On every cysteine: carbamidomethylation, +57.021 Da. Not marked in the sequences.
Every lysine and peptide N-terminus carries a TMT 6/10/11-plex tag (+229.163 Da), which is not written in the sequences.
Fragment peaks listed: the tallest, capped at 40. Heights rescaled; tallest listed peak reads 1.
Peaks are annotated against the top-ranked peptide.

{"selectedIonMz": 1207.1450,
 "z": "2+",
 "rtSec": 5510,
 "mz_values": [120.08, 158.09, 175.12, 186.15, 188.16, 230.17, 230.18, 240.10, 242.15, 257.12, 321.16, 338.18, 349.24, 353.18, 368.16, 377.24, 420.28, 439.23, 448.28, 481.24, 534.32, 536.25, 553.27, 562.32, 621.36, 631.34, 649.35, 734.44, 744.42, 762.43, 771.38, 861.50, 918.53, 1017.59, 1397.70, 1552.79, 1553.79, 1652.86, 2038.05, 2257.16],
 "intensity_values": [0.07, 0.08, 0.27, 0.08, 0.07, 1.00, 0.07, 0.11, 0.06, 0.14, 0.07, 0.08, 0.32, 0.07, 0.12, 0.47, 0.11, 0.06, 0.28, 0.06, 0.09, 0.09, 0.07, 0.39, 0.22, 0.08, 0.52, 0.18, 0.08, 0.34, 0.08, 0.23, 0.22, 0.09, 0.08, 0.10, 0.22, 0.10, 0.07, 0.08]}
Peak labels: y1 +R (175.12), y2 +Y (338.18), y3 +T (439.23), y4 +N (553.27), y6 +AF (771.38), y13 (1552.79), b1 +F (377.24), b2 +A (448.28), b3 +N (562.32), b4 +S (649.35), b5 +L (762.43), b6 +V (861.50), b7 +G (918.53), b8 +V (1017.59), y1-NH3 (158.09), y2-NH3 (321.16), y4-NH3 (536.25), b4-H2O (631.34), b5-H2O (744.42), a1 (349.24), a2 (420.28), a3 (534.32), a4 (621.36), a5 (734.44), internal-QL (242.15), internal-QQ (257.12), imm F (120.08), intact tag (230.17)
Leading candidate: FANSLVGVQQQLQAFNTYR (0.99)
Chemical formula: C106[13C]4H170N29[15N]O31
Calculated mass: 2412.2753 Da
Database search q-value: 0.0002
Order not fixed by the main ion series: Q9-Q13, A14-F15

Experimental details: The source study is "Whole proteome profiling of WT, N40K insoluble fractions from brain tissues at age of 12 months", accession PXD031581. The sample was sourced from Mus musculus. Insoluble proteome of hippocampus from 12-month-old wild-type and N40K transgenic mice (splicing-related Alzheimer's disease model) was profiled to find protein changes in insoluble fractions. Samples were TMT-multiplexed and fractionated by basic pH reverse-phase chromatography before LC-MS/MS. Experimental condition: run type: fraction series; material: hippocampus; time: 12 months of age; extract: RIPA-insoluble fraction (8 M urea, 2% SDS); tmt mix: wild type and N40K transgenic; fraction: 36. Digestion: trypsin. MS/MS on Q Exactive HF, fragmentation by HCD.